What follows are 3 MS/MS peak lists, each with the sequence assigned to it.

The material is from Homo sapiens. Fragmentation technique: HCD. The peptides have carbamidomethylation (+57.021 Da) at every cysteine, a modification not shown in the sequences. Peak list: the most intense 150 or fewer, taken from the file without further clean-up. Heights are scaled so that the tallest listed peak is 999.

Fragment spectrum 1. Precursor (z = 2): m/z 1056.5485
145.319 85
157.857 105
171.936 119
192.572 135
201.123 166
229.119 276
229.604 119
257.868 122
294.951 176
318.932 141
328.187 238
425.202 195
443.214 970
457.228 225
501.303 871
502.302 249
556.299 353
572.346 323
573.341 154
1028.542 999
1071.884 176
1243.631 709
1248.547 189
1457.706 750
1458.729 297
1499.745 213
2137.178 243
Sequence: EVVDLVDVNTPDLMAPVSAK (confidence 0.90)
Cleavages seen: 8 of 19
From protein: Thioredoxin-interacting protein (TXNIP, Q9H3M7)
Organism: Homo sapiens
Observed mass: 2111.082 Da
Annotation:
501.303 y5
572.346 y6 +A
1028.542 y10
1243.631 y12 +NT
229.119 b2 +EV
328.187 b3 +V
443.214 b4 +D
556.299 b5 +L
425.202 b4-H2O
201.123 a2

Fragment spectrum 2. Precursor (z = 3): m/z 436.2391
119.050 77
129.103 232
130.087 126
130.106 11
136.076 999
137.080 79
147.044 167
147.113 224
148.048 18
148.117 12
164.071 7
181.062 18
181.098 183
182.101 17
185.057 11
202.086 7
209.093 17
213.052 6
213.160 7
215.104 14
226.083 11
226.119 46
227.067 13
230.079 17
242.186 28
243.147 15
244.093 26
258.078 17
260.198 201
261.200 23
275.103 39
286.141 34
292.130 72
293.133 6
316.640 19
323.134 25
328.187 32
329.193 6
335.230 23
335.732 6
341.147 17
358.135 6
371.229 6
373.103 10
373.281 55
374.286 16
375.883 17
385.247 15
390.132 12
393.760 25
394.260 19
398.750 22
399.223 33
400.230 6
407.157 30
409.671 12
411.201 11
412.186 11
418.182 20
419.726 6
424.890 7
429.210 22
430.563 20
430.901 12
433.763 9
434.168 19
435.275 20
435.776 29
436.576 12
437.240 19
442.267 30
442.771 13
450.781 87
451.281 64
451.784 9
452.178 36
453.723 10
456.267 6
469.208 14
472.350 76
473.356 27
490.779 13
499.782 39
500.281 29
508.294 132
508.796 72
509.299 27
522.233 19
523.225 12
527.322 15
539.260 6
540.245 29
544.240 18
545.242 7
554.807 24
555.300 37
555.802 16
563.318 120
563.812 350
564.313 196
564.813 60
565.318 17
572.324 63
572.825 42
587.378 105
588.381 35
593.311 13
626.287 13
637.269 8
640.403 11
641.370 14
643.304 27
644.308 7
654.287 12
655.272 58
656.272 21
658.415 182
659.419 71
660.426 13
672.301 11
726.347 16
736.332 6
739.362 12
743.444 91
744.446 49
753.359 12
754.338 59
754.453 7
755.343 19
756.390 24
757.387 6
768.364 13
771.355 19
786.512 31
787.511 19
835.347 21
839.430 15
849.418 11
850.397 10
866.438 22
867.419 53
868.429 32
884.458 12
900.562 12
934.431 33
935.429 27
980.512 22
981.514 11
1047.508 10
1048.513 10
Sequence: YQDNKADVILK (confidence 0.99)
Cleavages seen: 10 of 10
Observed mass: 1305.695 Da
Annotation:
147.113 y1 +K
260.198 y2 +L
373.281 y3 +I
472.350 y4 +V
587.378 y5 +D
658.415 y6 +A
786.512 y7 +K
393.760 y7^2
900.562 y8 +N
450.781 y8^2
508.294 y9^2 +D
572.324 y10^2 +Q
292.130 b2 +YQ
407.157 b3 +D
418.182 b7^2
934.431 b8 +V
1047.508 b9 +I
129.103 y1-H2O
130.087 y1-NH3
242.186 y2-H2O
640.403 y6-H2O
385.247 y7-NH3^2
442.267 y8-NH3^2
499.782 y9-NH3^2
563.318 y10-H2O^2
563.812 y10-NH3^2
275.103 b2-NH3
390.132 b3-NH3
316.640 b5-NH3^2
409.671 b7-NH3^2
430.563 prec-NH3^3
213.160 int(VI)
215.104 int(DV)
230.079 int(DN)
243.147 int(NK)
244.093 int(QD)
286.141 int(ADV)
328.187 int(DVI)
358.135 int(QDN)
399.223 int(ADVI)
429.210 int(DNKA)
136.076 imm Y
130.106 y1-H2O isotope
137.080 imm Y isotope
148.117 y1 isotope
261.200 y2 isotope
293.133 b2 isotope
329.193 int(DVI) isotope
374.286 y3 isotope
394.260 y7^2 isotope
400.230 int(ADVI) isotope
430.901 prec-NH3^3 isotope
442.771 y8-NH3^2 isotope
451.281 y8^2 isotope
451.784 y8^2 2nd isotope
473.356 y4 isotope
500.281 y9-NH3^2 isotope
508.796 y9^2 isotope
509.299 y9^2 2nd isotope
564.313 y10-NH3^2 isotope
564.813 y10-NH3^2 2nd isotope
565.318 y10-NH3^2 3rd isotope
572.825 y10^2 isotope
588.381 y5 isotope
659.419 y6 isotope
660.426 y6 2nd isotope
787.511 y7 isotope
935.429 b8 isotope
1048.513 b9 isotope

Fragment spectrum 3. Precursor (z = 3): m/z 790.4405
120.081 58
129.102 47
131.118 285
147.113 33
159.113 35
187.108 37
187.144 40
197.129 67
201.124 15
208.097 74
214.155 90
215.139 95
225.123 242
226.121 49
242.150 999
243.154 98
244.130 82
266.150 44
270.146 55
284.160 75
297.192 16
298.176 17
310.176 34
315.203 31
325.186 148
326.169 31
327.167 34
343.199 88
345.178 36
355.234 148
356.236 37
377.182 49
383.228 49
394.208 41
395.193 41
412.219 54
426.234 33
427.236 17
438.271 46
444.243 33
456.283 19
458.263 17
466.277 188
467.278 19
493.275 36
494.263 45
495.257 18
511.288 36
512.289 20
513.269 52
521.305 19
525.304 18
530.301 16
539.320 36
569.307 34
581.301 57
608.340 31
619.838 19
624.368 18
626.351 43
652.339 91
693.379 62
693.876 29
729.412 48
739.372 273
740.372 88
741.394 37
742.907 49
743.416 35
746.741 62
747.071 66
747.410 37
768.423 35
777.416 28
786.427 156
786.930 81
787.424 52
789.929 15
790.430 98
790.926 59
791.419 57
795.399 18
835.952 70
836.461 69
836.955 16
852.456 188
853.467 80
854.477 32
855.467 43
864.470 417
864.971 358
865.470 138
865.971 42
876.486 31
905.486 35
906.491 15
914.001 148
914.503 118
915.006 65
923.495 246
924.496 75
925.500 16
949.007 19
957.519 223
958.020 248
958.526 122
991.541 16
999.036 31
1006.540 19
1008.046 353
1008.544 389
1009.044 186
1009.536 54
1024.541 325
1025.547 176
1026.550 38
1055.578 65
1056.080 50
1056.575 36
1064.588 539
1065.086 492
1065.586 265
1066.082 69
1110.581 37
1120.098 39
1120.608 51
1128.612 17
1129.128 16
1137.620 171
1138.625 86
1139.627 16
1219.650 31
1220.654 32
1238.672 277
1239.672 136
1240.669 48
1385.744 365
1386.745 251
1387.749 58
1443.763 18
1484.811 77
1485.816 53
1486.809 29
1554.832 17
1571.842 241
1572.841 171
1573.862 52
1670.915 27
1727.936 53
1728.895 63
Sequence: IQLTSVGVSVFTLTALSADRYK (confidence 0.99)
Cleavages seen: 21 of 21
From protein: Gastrin-releasing peptide receptor (GRPR, P30550)
Organism: Homo sapiens
Observed mass: 2368.300 Da
Annotation:
147.113 y1 +K
310.176 y2 +Y
466.277 y3 +R
581.301 y4 +D
652.339 y5 +A
739.372 y6 +S
852.456 y7 +L
923.495 y8 +A
1024.541 y9 +T
1137.620 y10 +L
1238.672 y11 +T
619.838 y11^2
1385.744 y12 +F
693.379 y12^2
1484.811 y13 +V
742.907 y13^2
1571.842 y14 +S
786.427 y14^2
1670.915 y15 +V
835.952 y15^2
1727.936 y16 +G
864.470 y16^2
914.001 y17^2 +V
957.519 y18^2 +S
1008.046 y19^2 +T
1064.588 y20^2 +L
1128.612 y21^2 +Q
242.150 b2 +IQ
355.234 b3 +L
456.283 b4 +T
129.102 y1-H2O
905.486 y8-H2O
1006.540 y9-H2O
1220.654 y11-H2O
1554.832 y14-NH3
777.416 y14-H2O^2
855.467 y16-H2O^2
949.007 y18-NH3^2
999.036 y19-H2O^2
1055.578 y20-H2O^2
1120.098 y21-NH3^2
225.123 b2-NH3
438.271 b4-H2O
525.304 b5-H2O
624.368 b6-H2O
214.155 a2
159.113 int(SV-CO)
187.108 int(SV)
187.144 int(LT-CO)
197.129 int(LT-H2O)
201.124 int(LS)
215.139 int(LT)
226.121 int(SVG-H2O)
244.130 int(SVG)
325.186 int(QLT-H2O)
343.199 int(QLT)
345.178 int(TSVG)
120.081 imm F
243.154 b2 isotope
356.236 b3 isotope
467.278 y3 isotope
693.876 y12^2 isotope
740.372 y6 isotope
786.930 y14^2 isotope
836.461 y15^2 isotope
836.955 y15^2 2nd isotope
853.467 y7 isotope
854.477 y7 2nd isotope
864.971 y16^2 isotope
865.470 y16^2 2nd isotope
865.971 y16^2 3rd isotope
906.491 y8-H2O isotope
914.503 y17^2 isotope
915.006 y17^2 2nd isotope
924.496 y8 isotope
925.500 y8 2nd isotope
958.020 y18^2 isotope
958.526 y18^2 2nd isotope
1008.544 y19^2 isotope
1009.044 y19^2 2nd isotope
1025.547 y9 isotope
1026.550 y9 2nd isotope
1056.080 y20-H2O^2 isotope
1056.575 y20-H2O^2 2nd isotope
1065.086 y20^2 isotope
1065.586 y20^2 2nd isotope
1066.082 y20^2 3rd isotope
1120.608 y21-NH3^2 isotope
1138.625 y10 isotope
1139.627 y10 2nd isotope
1239.672 y11 isotope
1240.669 y11 2nd isotope
1386.745 y12 isotope
1387.749 y12 2nd isotope
1485.816 y13 isotope
1486.809 y13 2nd isotope
1572.841 y14 isotope